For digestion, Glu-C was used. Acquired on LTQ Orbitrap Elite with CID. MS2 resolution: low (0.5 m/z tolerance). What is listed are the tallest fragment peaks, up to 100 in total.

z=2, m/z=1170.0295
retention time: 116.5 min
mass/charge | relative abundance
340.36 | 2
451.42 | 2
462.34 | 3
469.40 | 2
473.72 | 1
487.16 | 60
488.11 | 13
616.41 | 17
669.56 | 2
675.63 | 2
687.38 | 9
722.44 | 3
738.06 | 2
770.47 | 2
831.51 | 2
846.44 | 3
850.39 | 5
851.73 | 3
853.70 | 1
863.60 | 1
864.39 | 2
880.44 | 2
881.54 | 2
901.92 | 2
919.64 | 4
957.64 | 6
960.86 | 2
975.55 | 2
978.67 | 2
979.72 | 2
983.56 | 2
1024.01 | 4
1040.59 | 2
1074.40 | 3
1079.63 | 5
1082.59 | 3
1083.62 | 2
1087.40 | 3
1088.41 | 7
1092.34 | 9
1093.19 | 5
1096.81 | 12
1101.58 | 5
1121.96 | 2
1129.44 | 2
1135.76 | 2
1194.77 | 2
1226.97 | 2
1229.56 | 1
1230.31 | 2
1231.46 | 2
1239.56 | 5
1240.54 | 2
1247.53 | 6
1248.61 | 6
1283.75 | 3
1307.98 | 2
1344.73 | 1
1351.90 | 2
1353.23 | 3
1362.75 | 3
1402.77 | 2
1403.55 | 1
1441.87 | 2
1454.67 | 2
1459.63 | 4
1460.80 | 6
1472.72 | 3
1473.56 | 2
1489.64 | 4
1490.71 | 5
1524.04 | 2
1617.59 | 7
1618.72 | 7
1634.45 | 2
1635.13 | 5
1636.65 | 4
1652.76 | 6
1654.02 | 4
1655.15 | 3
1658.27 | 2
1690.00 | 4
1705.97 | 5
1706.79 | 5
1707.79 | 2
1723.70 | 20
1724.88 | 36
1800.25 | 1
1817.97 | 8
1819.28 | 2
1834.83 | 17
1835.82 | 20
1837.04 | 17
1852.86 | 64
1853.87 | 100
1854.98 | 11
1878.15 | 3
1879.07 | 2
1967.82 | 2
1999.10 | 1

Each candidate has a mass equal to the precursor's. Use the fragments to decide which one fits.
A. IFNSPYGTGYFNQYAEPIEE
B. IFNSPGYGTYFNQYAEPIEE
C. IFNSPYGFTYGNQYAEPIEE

A

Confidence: 0.99
Identified fragments: 1852.86: b16; 487.16: y4; 1723.70: b15; 1834.83: b16-H2O; 616.41: y5; 488.11: y4 13C; 1092.34: y9; 687.38: y6; 1617.59: y14; 1618.72: y14 13C; 1247.53: b11; 1248.61: b11 13C; 1652.76: b14; 1093.19: y9 13C; 1239.56: y10; 850.39: y7; 1490.71: b13 13C; 1459.63: y12; 1489.64: b13; 1074.40: y9-H2O; 722.44: b6; 1082.59: b10-H2O; 462.34: b4; 1472.72: b13-NH3; 1240.54: y10 13C; 1402.77: y11; 1083.62: b10-H2O 13C; 1473.56: b13-NH3 13C